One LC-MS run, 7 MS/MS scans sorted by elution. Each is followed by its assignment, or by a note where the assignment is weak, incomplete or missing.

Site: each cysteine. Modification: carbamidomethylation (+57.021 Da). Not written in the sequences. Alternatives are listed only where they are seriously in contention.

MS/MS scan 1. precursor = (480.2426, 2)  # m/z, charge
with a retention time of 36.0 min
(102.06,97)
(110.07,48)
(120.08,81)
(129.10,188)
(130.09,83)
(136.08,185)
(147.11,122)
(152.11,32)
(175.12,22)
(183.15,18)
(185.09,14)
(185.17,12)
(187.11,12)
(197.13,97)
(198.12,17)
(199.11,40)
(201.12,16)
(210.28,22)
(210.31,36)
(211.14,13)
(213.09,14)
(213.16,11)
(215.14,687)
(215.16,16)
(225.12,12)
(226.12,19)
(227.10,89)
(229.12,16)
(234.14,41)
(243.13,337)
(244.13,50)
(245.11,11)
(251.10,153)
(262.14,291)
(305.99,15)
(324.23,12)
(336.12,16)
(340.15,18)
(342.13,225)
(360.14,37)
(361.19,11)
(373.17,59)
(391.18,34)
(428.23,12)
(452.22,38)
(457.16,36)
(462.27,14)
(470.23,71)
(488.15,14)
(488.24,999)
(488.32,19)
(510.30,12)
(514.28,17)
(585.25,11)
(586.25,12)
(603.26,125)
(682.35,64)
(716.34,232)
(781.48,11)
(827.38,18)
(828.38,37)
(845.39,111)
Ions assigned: 488.24 y4, 215.14 a2, 243.13 b2, 262.14 y2, 716.34 y6, 342.13 internal-DPE, 129.10 y1-H2O, 603.26 y5, 147.11 y1, 845.39 y7, 102.06 Imm-E, 227.10 internal-PE, 130.09 y1-NH3, 470.23 y4-H2O, 373.17 y3-H2O, 199.11 internal-PE-CO, 828.38 y7-H2O isotope, 457.16 internal-DPED, 391.18 y3, 827.38 y7-H2O, 201.12 internal-ID-CO, 229.12 internal-ID, 213.09 internal-DP, 185.09 internal-DP-CO, 225.12 b2-H2O, 586.25 y5-H2O isotope, 585.25 y5-H2O, 245.11 y2-NH3
Suggested sequence: LEIDPEDK as its M+1 isotope
Confidence: 99%
Competing matches: none

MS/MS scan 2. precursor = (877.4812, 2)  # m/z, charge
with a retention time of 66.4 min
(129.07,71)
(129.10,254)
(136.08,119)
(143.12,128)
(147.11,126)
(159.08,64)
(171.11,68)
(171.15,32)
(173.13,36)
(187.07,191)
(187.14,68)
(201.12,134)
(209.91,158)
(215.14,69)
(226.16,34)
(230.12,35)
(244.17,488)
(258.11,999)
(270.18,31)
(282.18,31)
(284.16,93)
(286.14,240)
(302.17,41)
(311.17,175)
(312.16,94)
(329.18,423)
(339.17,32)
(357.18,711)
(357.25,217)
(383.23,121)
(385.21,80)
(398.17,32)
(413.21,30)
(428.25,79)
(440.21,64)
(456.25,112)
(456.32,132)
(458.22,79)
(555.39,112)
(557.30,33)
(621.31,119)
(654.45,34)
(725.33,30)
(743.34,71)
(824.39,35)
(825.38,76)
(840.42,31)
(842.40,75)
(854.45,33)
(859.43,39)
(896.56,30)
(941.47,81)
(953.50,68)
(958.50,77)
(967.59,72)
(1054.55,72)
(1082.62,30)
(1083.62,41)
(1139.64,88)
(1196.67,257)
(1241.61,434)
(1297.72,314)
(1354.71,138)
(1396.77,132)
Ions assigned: 258.11 b3, 357.18 b4, 244.17 y2, 329.18 a4, 1297.72 y13, 1196.67 y12, 129.10 y1-H2O, 286.14 internal-DAV, 357.25 y3, 187.07 b2, 201.12 internal-VT, 1396.77 y14, 456.32 y4, 143.12 internal-AV-CO, 147.11 y1, 456.25 b5, 555.39 y5, 1139.64 y11, 385.21 internal-DAVV, 428.25 a5, 967.59 y9, 171.11 internal-AV, 159.08 a2, 1083.62 y10 isotope, 173.13 internal-VT-CO, 230.12 a3, 226.16 y2-H2O, 654.45 y6, 557.30 b6, 339.17 b4-H2O, 270.18 internal-AVV, 1082.62 y10, 896.56 y8
Suggested sequence: ADAVVTGGN[+0.9840]ANQVVVLPK as its M+1 isotope
Confidence: 90%
Competing matches: none

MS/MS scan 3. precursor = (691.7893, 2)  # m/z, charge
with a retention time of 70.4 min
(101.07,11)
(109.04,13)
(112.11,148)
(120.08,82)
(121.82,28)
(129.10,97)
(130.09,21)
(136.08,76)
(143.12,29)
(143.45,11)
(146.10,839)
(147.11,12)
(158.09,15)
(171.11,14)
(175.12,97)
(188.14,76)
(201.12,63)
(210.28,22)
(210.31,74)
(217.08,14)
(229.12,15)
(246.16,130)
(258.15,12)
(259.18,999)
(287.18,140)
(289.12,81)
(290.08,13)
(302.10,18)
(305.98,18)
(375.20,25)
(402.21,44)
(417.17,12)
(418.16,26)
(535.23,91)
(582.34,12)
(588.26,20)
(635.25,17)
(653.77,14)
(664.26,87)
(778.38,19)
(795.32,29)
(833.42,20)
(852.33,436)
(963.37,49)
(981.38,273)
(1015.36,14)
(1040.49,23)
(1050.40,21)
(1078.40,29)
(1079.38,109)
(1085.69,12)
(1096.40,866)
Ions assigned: 259.18 a2, 1096.40 y9, 852.33 y7, 981.38 y8, 112.11 a1, 287.18 b2, 246.16 y2, 1079.38 y9-NH3, 175.12 y1, 535.23 y4, 120.08 Imm-F, 963.37 y8-H2O, 402.21 b3, 1078.40 y9-H2O, 795.32 y6, 418.16 y7-NH3++, 375.20 y3, 588.26 b5, 302.10 internal-DEG, 158.09 y1-NH3, 290.08 internal-EC
Suggested sequence: [+26.0157]-LFDEGMECEAR
Confidence: 55%
Competing matches: none

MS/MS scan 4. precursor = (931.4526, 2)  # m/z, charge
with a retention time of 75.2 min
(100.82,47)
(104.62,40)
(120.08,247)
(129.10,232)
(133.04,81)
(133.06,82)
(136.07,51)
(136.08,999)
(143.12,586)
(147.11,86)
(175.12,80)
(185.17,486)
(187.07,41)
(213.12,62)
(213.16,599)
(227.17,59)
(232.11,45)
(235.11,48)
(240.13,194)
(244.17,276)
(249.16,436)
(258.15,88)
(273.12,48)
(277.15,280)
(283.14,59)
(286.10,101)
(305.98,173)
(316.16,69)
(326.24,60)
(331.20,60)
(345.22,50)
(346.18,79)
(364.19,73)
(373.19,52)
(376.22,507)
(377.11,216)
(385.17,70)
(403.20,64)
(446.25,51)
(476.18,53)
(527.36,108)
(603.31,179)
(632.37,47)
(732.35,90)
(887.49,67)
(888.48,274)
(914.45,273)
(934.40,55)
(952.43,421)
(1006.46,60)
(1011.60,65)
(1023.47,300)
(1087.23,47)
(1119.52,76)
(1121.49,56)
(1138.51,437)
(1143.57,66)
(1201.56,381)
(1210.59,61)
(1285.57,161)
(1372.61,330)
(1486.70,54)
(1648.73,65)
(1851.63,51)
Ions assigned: 136.08 Imm-Y, 213.16 b2, 376.22 b3, 185.17 a2, 1138.51 y11, 249.16 internal-IY-CO, 952.43 y9, 1372.61 y13, 1023.47 y10, 277.15 internal-IY, 244.17 y2, 120.08 Imm-F, 129.10 y1-H2O, 603.31 y6, 1285.57 y12, 732.35 y7, 147.11 y1, 346.18 internal-YLS-H2O, 364.19 internal-YLS, 1648.73 y15, 1006.46 y10-NH3, 1121.49 y11-NH3, 345.22 y3, 235.11 internal-SF, 273.12 internal-GNT, 187.07 internal-DA
Suggested sequence: VIYLSFDAGYESGNTPK as its M+1 isotope
Confidence: 99%
Competing matches: none

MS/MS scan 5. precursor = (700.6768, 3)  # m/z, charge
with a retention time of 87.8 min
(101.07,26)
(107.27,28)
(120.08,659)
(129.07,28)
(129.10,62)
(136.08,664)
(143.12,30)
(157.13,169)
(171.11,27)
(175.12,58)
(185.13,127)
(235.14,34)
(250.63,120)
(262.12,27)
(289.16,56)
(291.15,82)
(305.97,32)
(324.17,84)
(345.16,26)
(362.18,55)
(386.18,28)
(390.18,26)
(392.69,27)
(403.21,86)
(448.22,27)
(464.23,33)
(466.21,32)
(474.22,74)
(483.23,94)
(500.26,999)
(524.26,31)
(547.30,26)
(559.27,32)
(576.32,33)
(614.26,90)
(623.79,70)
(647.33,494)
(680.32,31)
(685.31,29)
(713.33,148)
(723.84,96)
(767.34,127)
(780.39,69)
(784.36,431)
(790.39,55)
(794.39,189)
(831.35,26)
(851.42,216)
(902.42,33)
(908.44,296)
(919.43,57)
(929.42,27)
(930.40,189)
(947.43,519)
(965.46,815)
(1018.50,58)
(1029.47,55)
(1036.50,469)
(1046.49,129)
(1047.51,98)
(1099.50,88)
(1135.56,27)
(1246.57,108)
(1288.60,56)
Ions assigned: 500.26 y5, 965.46 y10, 136.08 Imm-Y, 120.08 Imm-F, 947.43 b8-NH3, 647.33 y6, 1036.50 y11, 784.36 b7-NH3, 908.44 y9, 851.42 y8, 794.39 y7, 713.33 b6-NH3, 1046.49 b9-NH3, 250.63 y5++, 483.23 y10++, 614.26 b5-NH3, 403.21 y4, 324.17 y6++, 474.22 b8-NH3++, 175.12 y1, 1288.60 b13-NH3, 289.16 y3, 559.27 b10-NH3++, 143.12 internal-VA-CO, 129.07 internal-AG, 386.18 y4-NH3, 262.12 internal-GGF, 171.11 internal-VA, 392.69 b7-NH3++, 1135.56 y12, 101.07 internal-AG-CO
Suggested sequence: CLDKNVAYVAGGGFFPNGGR as its M+1 isotope
Confidence: 99%
Competing matches: none

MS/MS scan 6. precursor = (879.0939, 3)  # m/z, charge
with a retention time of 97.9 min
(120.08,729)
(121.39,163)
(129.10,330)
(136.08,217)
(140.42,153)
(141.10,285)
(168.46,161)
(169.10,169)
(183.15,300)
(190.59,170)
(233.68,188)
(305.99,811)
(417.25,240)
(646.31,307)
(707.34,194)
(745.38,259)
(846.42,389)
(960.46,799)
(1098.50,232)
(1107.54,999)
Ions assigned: 1107.54 y9, 960.46 y8, 120.08 Imm-F, 846.42 y7, 646.31 y5, 141.10 a2, 745.38 y6, 417.25 y3, 1098.50 b10, 707.34 b13++, 169.10 b2
Suggested sequence: APLDDDSREVVDTLFNTVNDIER as its M+2 isotope
Confidence: 90%
Competing matches: none

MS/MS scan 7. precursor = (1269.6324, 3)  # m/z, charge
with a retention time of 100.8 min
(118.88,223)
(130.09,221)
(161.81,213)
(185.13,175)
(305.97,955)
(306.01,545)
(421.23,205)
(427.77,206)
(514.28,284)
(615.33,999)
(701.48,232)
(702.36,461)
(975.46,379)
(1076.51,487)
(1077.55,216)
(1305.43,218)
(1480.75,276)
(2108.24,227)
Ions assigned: 615.33 y5, 1076.51 y10, 702.36 y6, 975.46 y9, 514.28 b5, 130.09 y1-NH3, 185.13 b2
Suggested sequence: ALLTDIGTEELAHVELICTM[+15.9949]VYQLTSDASPEELK as its M+1 isotope
Confidence: 60%
Competing matches: none

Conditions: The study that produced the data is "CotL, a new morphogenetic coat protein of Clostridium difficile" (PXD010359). Sample source (organism): Clostridioides difficile 630. Protein digestion was performed with trypsin. Recorded with HCD fragmentation (instrument: Q Exactive HF).